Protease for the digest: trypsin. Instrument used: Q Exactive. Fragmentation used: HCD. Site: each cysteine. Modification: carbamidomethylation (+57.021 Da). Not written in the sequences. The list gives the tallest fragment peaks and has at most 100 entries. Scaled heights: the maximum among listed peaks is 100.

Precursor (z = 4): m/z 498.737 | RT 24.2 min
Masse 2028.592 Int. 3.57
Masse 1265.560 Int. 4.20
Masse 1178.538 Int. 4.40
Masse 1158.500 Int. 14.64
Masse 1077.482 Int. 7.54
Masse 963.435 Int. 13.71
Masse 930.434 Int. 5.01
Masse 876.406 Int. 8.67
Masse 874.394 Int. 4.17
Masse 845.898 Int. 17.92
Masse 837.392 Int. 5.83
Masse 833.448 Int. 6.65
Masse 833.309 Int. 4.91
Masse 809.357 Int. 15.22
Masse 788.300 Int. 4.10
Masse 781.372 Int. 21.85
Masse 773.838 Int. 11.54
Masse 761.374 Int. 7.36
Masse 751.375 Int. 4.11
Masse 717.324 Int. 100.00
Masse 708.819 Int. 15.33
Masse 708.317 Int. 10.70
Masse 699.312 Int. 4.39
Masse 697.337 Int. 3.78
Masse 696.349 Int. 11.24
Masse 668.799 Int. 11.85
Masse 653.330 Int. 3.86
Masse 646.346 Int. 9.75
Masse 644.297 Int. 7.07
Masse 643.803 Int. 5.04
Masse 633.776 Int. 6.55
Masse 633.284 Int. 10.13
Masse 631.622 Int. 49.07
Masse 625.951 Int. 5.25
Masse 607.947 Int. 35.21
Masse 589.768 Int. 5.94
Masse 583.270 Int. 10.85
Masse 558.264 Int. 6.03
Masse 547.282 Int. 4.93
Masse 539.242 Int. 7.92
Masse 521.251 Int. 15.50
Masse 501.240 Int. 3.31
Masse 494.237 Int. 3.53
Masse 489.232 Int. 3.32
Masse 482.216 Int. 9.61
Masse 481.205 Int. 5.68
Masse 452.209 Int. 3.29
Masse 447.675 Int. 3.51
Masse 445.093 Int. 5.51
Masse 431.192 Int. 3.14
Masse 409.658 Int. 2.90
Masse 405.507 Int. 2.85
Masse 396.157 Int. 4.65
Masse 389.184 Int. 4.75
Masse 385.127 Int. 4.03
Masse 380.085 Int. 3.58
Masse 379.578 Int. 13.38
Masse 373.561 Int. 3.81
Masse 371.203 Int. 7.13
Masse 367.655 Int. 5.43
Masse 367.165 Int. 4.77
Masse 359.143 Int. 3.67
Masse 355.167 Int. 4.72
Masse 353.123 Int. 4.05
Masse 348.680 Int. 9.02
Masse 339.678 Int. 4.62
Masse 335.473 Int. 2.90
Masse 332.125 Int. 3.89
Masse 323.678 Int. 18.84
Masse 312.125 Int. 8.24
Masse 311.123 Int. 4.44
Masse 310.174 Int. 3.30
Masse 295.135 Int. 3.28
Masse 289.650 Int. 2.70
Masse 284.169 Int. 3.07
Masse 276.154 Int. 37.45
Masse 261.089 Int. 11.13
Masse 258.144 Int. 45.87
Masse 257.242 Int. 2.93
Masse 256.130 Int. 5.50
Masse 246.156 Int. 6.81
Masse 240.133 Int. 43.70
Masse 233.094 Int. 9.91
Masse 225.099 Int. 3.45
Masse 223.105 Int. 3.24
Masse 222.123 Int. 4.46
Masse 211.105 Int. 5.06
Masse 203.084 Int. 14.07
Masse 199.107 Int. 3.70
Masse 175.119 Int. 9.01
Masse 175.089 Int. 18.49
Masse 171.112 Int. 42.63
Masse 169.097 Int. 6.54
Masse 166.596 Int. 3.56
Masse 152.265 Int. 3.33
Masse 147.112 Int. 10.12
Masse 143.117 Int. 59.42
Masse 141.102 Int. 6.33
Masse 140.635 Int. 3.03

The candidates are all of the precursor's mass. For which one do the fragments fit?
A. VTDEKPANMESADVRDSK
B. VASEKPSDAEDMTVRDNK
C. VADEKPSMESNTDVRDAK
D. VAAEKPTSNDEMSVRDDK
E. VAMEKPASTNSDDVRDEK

Option E. How many b and y ions match? 5 for A, 7 for B, 6 for C, 4 for D and 24 for E.

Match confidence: 99%
Fragment ions: 147.11 y1 | 276.15 y2 | 547.28 y4 | 646.35 y5 | 323.68 y5^2 | 761.37 y6 | 876.41 y7 | 963.44 y8 | 482.22 y8^2 | 1077.48 y9 | 539.24 y9^2 | 1178.54 y10 | 589.77 y10^2 | 1265.56 y11 | 633.28 y11^2 | 668.80 y12^2 | 717.32 y13^2 | 781.37 y14^2 | 521.25 y14^3 | 845.90 y15^2 | 607.95 y16^3 | 631.62 y17^3 | 171.11 b2 | 431.19 b4 | 258.14 y2-18 | 708.32 y13-18^2 | 708.82 y13-17^2 | 837.39 y15-17^2 | 143.12 a2 | 494.24 prec-18^4 | 141.10 int PA-28 | 169.10 int PA | 175.09 int AM-28 | 203.08 int AM | 233.09 int ME-28 | 256.13 int PAS | 261.09 int ME | 332.13 int AME | 371.20 int DVR | 389.18 int MEK